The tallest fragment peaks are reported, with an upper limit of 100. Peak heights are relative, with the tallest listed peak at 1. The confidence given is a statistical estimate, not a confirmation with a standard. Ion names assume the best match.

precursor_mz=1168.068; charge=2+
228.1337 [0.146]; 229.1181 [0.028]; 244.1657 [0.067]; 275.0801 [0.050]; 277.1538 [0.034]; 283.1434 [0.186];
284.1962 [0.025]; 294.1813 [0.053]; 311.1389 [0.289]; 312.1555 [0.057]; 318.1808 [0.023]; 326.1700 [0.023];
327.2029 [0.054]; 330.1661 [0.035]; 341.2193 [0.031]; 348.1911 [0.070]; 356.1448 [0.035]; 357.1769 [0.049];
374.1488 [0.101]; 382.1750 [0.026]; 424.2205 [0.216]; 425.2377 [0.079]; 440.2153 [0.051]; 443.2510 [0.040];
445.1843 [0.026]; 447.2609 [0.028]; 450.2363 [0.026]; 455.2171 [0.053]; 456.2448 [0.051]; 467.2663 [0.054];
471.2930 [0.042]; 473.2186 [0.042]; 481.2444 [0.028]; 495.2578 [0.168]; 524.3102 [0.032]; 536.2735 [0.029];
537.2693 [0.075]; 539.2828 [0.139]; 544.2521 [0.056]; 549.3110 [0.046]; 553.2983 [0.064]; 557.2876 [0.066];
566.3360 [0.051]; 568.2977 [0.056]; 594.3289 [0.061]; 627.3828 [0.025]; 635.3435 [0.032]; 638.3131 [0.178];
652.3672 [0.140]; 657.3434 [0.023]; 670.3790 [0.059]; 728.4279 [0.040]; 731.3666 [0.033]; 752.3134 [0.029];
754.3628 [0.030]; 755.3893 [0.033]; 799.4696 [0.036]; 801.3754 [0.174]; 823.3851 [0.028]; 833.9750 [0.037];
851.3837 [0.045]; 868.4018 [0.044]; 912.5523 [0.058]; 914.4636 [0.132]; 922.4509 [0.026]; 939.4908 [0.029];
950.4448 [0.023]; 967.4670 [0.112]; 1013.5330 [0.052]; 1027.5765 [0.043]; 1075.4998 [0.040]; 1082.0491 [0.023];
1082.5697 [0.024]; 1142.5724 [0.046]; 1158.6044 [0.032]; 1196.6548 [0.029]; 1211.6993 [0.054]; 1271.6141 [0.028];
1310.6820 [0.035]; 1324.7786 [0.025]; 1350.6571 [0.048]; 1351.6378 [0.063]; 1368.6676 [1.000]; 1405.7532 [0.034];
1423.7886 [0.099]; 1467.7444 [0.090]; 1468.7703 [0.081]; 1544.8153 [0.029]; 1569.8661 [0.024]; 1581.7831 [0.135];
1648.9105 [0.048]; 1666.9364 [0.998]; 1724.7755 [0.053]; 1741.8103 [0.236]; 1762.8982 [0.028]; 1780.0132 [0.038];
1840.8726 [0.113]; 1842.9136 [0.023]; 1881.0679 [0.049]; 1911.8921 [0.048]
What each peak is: y2 at 294.1813, y4 at 537.2693, y5 at 638.3131, y6 at 801.3754, y7 at 914.4636, y8 at 1013.5330, y9 at 1142.5724, y10 at 1271.6141, y11 at 1368.6676, y12 at 1467.7444, y13 at 1581.7831, y14 at 1741.8103, y15 at 1840.8726, y16 at 1911.8921, b2 at 311.1389, b3 at 424.2205, b4 at 495.2578, b5 at 594.3289, b6 at 754.3628, b7 at 868.4018, b8 at 967.4670, y2-NH3 at 277.1538, y11-H2O at 1350.6571, y11-NH3 at 1351.6378, y14-NH3 at 1724.7755, b7-NH3 at 851.3837, b8-NH3 at 950.4448, a2 at 283.1434, a4 at 467.2663, a5 at 566.3360, internal EV at 229.1181, internal C[+57.0215]N at 275.0801, internal LAV at 284.1962, internal VPE at 326.1700, internal YLA at 348.1911, internal PEE at 356.1448, internal VC[+57.0215]N at 374.1488, internal NVPE at 440.2153, internal AVC[+57.0215]N at 445.1843, internal YLAV at 447.2609, internal VPEE at 455.2171, internal VC[+57.0215]NV at 473.2186, internal PEEVL at 568.2977
Best candidate: FYLAVC[+57.0215]NVPEEVLYTNEFK
Conf.: 99%
Mods: carbamidomethylation on C6 | Monoisotopic mass: 2334.1242 Da | Explained intensity: 55% | Backbone bonds with an ion: 15 of 18 | Taxon: Aquifex aeolicus | Residues the ladder does not order: F1-Y2, N16-E17, F18-K19
Probable co-eluting peptide: VQVETIPTGSLALDIATGVGGIPK (2+, m/z 1168.65): b2 at 228.1337, y2 at 244.1657, b3 at 327.2029, b4 at 456.2448, y5 at 471.2930, y7 at 627.3828, b6 at 670.3790, y8 at 728.4279, y9 at 799.4696, y10 at 912.5523, y11 at 1027.5765, b12 at 1196.6548, y13 at 1211.6993, y14 at 1324.7786, y18 at 1666.9364, y19 at 1780.0132, y20 at 1881.0679

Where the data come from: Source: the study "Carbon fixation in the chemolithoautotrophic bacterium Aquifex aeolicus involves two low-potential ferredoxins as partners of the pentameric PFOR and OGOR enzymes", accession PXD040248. The sample under study is from Aquifex aeolicus. Sample conditions: strain: VF5; material: cells; medium: SME mineral medium with thiosulfate under H2/CO2; time: late exponential phase; extract: total protein extract (5% SDS), S-Trap digestion. The digest was prepared with trypsin. MS/MS on Q Exactive, fragmentation by HCD.